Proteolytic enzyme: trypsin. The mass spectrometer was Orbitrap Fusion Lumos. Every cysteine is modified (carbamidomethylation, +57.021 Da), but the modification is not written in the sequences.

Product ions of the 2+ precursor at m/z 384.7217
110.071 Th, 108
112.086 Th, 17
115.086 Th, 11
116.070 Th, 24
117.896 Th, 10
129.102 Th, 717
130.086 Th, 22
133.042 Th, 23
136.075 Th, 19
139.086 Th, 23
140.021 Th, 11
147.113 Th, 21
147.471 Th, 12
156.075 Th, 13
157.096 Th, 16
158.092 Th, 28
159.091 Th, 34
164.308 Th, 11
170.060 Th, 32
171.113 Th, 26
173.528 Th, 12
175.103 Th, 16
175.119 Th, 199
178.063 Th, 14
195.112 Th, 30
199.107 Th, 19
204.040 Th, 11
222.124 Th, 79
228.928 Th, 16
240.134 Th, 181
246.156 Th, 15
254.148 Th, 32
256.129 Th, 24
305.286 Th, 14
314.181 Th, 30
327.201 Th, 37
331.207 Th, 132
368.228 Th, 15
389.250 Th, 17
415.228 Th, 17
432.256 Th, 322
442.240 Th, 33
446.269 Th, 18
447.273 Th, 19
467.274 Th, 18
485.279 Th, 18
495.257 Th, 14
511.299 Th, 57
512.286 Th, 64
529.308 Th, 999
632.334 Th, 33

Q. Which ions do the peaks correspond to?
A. 529.308 = y5, 129.102 = internal-GV-CO, 432.256 = y4, 175.119 = y1, 240.134 = b2, 331.207 = y3, 222.124 = b2-H2O, 512.286 = y5-NH3, 511.299 = y5-H2O, 327.201 = internal-KPT, 314.181 = y3-NH3, 158.092 = y1-NH3, 171.113 = internal-PT-CO, 256.129 = internal-PTG, 199.107 = internal-PT, 415.228 = y4-NH3, 112.086 = imm R-NH3, 157.096 = internal-GV, 495.257 = b5

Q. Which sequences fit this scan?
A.
1. [Gln->pyro-Glu]-QKPTGVR | 99%

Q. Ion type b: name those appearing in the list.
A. b2 and b5.

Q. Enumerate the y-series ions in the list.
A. y1, y3, y4 and y5.